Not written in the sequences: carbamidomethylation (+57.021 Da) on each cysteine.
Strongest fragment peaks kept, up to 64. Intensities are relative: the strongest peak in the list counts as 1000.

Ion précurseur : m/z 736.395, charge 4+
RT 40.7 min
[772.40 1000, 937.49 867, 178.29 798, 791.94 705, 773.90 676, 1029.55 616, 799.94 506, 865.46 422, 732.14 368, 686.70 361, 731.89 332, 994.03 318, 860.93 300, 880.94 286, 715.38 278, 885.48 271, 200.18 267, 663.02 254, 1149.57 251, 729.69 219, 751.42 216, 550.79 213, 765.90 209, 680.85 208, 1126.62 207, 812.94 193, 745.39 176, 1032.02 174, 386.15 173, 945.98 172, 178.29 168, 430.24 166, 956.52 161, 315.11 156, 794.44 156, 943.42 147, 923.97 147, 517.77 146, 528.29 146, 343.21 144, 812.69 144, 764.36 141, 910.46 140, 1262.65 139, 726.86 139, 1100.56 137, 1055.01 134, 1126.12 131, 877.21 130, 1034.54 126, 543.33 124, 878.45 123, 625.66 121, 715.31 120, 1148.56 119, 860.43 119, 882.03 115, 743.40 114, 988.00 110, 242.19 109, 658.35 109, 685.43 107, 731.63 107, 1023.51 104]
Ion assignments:
343.21 y3
430.24 y4
543.33 y5
658.35 y6
715.38 y7
772.40 y8
885.48 y9
956.52 y10
880.94 b17++
937.49 b18++
994.03 b19++
663.02 b19+++
1029.55 b20++
686.70 b20+++
743.40 b22+++
731.89 parent-H2O++++
732.14 parent-NH3++++
Ranked matches:
1. HSIAFPSPEGALREPNGLLALGGDLSPAR | fairly high, 90%
Modifications: none
Bonds covered: 10 of 28
Measured neutral mass: 2941.551 Da
Residues whose order the peaks leave open: H1-G17, P27-R29

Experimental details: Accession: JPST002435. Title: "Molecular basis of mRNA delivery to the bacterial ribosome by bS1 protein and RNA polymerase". The sample derives from Escherichia coli. Experimental condition: fraction: peptide SEC fraction 6. Protein cleavage by trypsin. These are HCD spectra acquired on Orbitrap Fusion Lumos.